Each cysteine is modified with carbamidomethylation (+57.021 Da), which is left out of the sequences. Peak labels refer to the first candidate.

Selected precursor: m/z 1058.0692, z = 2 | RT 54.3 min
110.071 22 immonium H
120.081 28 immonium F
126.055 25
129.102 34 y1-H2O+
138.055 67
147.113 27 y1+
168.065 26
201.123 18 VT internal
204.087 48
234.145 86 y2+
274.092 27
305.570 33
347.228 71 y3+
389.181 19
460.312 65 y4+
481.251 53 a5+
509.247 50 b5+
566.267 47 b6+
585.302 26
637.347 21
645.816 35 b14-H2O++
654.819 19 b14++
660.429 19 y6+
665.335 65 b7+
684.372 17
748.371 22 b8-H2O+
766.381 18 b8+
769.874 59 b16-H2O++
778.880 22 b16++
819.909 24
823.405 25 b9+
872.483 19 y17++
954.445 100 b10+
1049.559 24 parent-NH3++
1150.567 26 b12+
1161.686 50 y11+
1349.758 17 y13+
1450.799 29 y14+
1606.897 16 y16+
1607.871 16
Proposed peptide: VSANHGVTGMPVSAFTVILSK
P(correct): 99%
Theoretical neutral mass: 2114.1194 Da
Error: +2.1 ppm
Share of listed intensity explained: 75%
From protein: Collagen alpha-1(X) chain (Col10a1, Q05306)
Position in protein: 540-560
Neutral mass: 2114.124 Da

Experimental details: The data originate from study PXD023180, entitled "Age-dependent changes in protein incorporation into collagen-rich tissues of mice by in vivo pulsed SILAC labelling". This sample is of Mus musculus origin. Sample conditions: treatment: pulsed SILAC heavy lysine diet. The digestion used trypsin. Fragmentation = HCD.